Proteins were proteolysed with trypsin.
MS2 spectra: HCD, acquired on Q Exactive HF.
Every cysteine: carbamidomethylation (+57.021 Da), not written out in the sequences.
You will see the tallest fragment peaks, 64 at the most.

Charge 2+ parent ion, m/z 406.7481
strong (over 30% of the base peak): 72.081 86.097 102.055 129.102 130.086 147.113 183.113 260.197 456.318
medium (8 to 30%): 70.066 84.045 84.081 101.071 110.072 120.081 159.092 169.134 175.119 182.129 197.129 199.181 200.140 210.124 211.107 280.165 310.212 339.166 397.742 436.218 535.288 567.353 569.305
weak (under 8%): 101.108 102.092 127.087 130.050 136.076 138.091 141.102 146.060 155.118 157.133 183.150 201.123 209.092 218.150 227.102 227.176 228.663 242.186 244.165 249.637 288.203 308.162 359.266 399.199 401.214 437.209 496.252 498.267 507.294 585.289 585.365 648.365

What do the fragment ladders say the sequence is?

The precursor's neutral mass is 811.482 Da, given m/z 406.7481 and charge 2+.

We read the y series from the C-terminus, starting from water plus a proton (19.018):
y1 147.113: +128.095 = K
y2 260.197: +113.084 = L/I
y3 359.266: +99.069 = V
y4 456.318: +97.052 = P
y5 585.365: +129.047 = E
Gap from the last y ion to MH+: 227.12 = a gap, perhaps A + R, or L/I + N, or Q + V

These singly charged ions give only part of the sequence: {227.12}EPVLK. L = Leu or Ile.

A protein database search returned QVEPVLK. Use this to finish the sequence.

227.12: QV, 227.127 by calculation
Calculated mass 811.480 Da; observed 811.482 Da.

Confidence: near certain, 98%
Fragment annotation:
imm(P) 70.066
imm(V) 72.081
imm(E-H2O) 84.045
imm(K-NH3) 84.081
imm(L/I) 86.097
a1 101.071
imm(K) 101.108
imm(E) 102.055
y1-H2O 129.102
y1-NH3 130.086
y1 147.113
int(PV-CO) 169.134
int(PV) 197.129
a2 200.140
int(EP-H2O) 209.092
b2-H2O 210.124
b2-NH3 211.107
int(EP) 227.102
y4 2+ 228.663
y2-H2O 242.186
y2 260.197
int(PVL) 310.212
b3-H2O 339.166
y3 359.266
precursor-H2O 2+ 397.742
b4-H2O 436.218
y4 456.318
b5-H2O 535.288
y5-H2O 567.353
y5 585.365
b6-H2O 648.365